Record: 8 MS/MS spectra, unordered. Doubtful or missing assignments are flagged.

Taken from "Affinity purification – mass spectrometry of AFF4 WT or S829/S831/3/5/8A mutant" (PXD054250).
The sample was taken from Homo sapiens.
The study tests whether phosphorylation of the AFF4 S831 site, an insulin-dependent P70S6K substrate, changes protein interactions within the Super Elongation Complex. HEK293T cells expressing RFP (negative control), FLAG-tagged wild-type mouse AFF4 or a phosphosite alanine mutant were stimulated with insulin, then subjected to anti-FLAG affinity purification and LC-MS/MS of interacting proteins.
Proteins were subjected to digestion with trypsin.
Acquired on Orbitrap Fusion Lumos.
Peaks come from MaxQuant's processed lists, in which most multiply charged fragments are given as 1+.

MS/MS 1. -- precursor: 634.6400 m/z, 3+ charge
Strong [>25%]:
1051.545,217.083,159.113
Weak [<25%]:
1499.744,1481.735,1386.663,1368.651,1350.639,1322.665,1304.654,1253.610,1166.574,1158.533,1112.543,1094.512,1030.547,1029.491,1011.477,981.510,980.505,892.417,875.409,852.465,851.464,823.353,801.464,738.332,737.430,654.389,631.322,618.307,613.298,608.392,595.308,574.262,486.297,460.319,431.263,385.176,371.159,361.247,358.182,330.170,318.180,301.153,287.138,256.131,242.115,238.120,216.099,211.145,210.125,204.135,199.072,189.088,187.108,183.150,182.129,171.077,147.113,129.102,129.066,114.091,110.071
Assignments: 159.113 [a_2+], 217.083 [internal SE], 187.108 [b_2+], 1386.663 [y_11+], 1368.651 [y_11-H2O+], 1253.610 [b_11+], 431.263 [y_4+], 147.113 [y_1+], 204.135 [y_2+], 183.150 [internal LP-CO], 1499.744 [y_12+], 318.180 [y_3+], 189.088 [internal SE-CO], 129.102 [y_1-H2O+], 358.182 [internal PIM(ox)], 211.145 [internal LP], 330.170 [internal SEL], 1011.477 [y_8-H2O+], 199.072 [internal SE-H2O], 256.131 [b_3-H2O+], 301.153 [y_3-NH3+], 1029.491 [y_8+], 738.332 [internal PIM(ox)HQD], 595.308 [b_6-H2O+], 875.409 [y_7-NH3+], 110.071 [imm H], 1481.735 [y_12-H2O+], 385.176 [b_4-H2O+], 892.417 [y_7+]
Potential peptides:
* SVSELPIM(ox)HQDW(diox)LNGK (0.85)
PTMs: oxidation on M8 and dioxidation on W12; Elemental formula: C82H128N22O28S

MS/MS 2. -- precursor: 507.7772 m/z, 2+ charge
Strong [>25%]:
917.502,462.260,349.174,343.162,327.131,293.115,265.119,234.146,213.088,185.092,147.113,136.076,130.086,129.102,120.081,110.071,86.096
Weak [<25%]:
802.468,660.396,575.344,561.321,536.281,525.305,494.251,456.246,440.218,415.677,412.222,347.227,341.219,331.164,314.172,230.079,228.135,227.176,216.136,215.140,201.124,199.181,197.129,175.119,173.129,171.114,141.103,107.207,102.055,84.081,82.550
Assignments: 234.146 [y_2+], 86.096 [imm L/I], 129.102 [y_1-H2O+], 462.260 [y_4+], 147.113 [y_1+], 327.131 [b_3+], 917.502 [y_8+], 213.088 [b_2+], 343.162 [internal DNL], 349.174 [y_3+], 185.092 [a_2+], 130.086 [y_1-NH3+], 575.344 [y_5+], 440.218 [b_4+], 216.136 [y_2-H2O+], 412.222 [a_4+], 341.219 [internal NLL], 802.468 [y_7+], 230.079 [internal DN], 84.081 [imm K-NH3], 456.246 [internal DNLL], 228.135 [internal NL], 536.281 [b_5-NH3+], 199.181 [internal LL-CO], 227.176 [internal LL], 331.164 [y_3-H2O+]
Potential peptides:
* PDNLLLDSK (0.99)
PTMs: none; Elemental formula: C44H75N11O16; Taxon: Homo sapiens

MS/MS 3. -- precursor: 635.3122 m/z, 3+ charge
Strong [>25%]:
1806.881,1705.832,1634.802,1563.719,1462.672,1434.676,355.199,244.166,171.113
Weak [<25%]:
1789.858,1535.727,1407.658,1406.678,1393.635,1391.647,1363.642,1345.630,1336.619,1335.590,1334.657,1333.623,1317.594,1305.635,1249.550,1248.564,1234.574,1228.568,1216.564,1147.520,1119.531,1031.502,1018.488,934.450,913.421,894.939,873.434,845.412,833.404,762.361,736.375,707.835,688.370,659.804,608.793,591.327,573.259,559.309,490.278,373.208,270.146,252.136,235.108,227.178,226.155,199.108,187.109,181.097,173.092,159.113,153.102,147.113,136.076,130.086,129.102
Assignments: 171.113 [b_2+], 1216.564 [y_11+], 147.113 [y_1+], 129.102 [y_1-H2O+], 136.076 [imm Y], 688.370 [b_6+], 707.835 [y_13++], 130.086 [y_1-NH3+], 591.327 [b_5+], 845.412 [b_8-NH3+], 490.278 [b_4+], 187.109 [y_2-NH3+], 608.793 [y_11++], 573.259 [y_5+], 153.102 [b_2-H2O+]
Potential peptides:
* GLRYTPSSRQANQ(-nh3)EEGK (0.15)
* GLRYTPSSRQAN(-nh3)QEEGK (0.10)
* GLRYTPSSRQ(-nh3)ANQEEGK (0.10)
Localization is not certain.

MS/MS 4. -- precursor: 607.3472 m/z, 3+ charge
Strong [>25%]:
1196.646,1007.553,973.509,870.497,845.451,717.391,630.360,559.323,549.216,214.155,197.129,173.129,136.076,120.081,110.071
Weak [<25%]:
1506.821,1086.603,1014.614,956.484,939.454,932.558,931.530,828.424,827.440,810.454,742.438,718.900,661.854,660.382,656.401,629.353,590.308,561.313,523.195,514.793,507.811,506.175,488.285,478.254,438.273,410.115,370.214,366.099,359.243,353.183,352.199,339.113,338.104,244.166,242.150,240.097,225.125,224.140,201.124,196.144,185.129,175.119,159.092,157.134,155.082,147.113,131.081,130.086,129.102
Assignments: 173.129 [a_2+], 1007.553 [y_8+], 120.081 [imm F], 870.497 [y_7+], 110.071 [imm H], 175.119 [y_1+], 201.124 [b_2+], 742.438 [y_6+], 1506.821 [y_13+], 629.353 [y_5+], 810.454 [y_14++], 661.854 [y_11++]
Potential peptides:
* TVLAIDSIHQLGFIHR (0.99)
PTMs: none; Elemental formula: C83H134N24O22; Taxon: Homo sapiens

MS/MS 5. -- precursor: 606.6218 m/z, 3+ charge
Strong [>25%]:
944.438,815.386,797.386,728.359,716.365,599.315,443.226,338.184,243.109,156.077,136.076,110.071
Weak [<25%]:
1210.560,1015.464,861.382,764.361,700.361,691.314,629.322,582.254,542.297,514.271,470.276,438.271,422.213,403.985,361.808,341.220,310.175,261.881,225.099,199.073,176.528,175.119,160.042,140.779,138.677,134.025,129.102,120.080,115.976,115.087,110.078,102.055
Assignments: 338.184 [y_3-H2O+], 944.438 [b_8+], 728.359 [b_6+], 599.315 [b_5+], 243.109 [y_2+], 110.071 [imm H], 156.077 [y_1+], 797.386 [b_7-H2O+], 443.226 [y_4+], 716.365 [y_7+], 815.386 [b_7+], 102.055 [imm E], 470.276 [b_4+], 1015.464 [b_9+], 700.361 [a_6+], 629.322 [y_6+], 542.297 [y_5+], 225.099 [y_2-H2O+], 120.080 [b_2-NH3++]
Potential peptides:
* RVDVEESEASSSVSISH (0.99)
PTMs: none; Elemental formula: C73H120N22O32; Taxon: Homo sapiens

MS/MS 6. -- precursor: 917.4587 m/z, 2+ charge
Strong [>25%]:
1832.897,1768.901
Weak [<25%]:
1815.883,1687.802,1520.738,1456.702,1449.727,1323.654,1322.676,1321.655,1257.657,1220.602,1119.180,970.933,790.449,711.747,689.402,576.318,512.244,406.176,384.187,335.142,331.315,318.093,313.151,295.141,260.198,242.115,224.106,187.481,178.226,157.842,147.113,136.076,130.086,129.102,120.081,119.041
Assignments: 576.318 [y_5+], 147.113 [y_1+], 313.151 [b_4+], 130.086 [y_1-NH3+], 242.115 [b_3+], 384.187 [b_5+], 790.449 [y_7+], 1322.676 [y_12+], 129.102 [y_1-H2O+], 512.244 [b_6+], 1687.802 [b_17+], 689.402 [y_6+], 224.106 [b_3-H2O+], 295.141 [b_4-H2O+]
Potential peptides:
* PGSAAQTNSMVTLGC(cam)LVK (0.90)
PTMs: carbamidomethylation on C15; Elemental formula: C76H132N22O26S2

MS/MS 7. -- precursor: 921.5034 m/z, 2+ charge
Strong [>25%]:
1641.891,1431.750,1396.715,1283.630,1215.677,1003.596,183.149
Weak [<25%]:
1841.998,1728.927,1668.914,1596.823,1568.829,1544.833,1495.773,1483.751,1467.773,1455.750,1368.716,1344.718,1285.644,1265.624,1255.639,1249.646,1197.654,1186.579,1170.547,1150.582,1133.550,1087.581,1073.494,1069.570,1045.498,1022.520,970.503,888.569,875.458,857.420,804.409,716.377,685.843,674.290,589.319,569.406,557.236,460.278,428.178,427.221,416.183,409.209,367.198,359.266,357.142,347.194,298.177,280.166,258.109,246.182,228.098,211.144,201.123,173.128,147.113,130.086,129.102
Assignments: 1215.677 [y_10+], 1641.891 [y_14+], 1431.750 [y_12+], 183.149 [internal PL-CO], 1003.596 [y_8+], 246.182 [y_2+], 298.177 [b_3+], 147.113 [y_1+], 1344.718 [y_11+], 211.144 [internal PL], 1841.998 [precursor+], 1483.751 [b_13+], 888.569 [y_7+], 1568.829 [a_14+], 1544.833 [y_13+], 280.166 [b_3-H2O+], 1596.823 [b_14+], 129.102 [y_1-H2O+], 130.086 [y_1-NH3+], 1455.750 [a_13+], 427.221 [internal PLSE], 1197.654 [y_10-H2O+], 1728.927 [y_15+], 569.406 [y_5+], 359.266 [y_3+], 201.123 [b_2+], 716.377 [y_12++], 173.128 [a_2+]
Potential peptides:
* LSPLSEPDDRYPLIVK (0.99)
PTMs: none; Elemental formula: C84H136N20O26; Taxon: Homo sapiens

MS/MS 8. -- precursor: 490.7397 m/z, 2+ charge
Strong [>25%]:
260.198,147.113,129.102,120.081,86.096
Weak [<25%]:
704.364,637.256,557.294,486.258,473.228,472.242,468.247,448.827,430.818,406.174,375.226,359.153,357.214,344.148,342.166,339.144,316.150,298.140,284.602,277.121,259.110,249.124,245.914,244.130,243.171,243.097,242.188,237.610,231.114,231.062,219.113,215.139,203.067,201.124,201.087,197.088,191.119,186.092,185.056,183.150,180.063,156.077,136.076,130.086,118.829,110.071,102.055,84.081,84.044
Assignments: 147.113 [y_1+], 120.081 [imm F], 129.102 [y_1-H2O+], 86.096 [imm L/I], 357.214 [y_3+], 557.294 [y_5+], 130.086 [y_1-NH3+], 468.247 [y_4-H2O+], 704.364 [y_6+], 84.081 [imm K-NH3], 249.124 [a_2+], 244.130 [y_2+], 486.258 [y_4+], 219.113 [internal FA], 191.119 [internal FA-CO], 102.055 [a_1+], 259.110 [b_2-H2O+], 201.087 [internal AE], 277.121 [b_2+], 84.044 [imm E-H2O], 406.174 [b_3-H2O+]
Potential peptides:
* EFFAELD(-h2o)K (0.65)
* EFFAE(-h2o)LDK (0.20)
Localization is not certain.
Taxon: Homo sapiens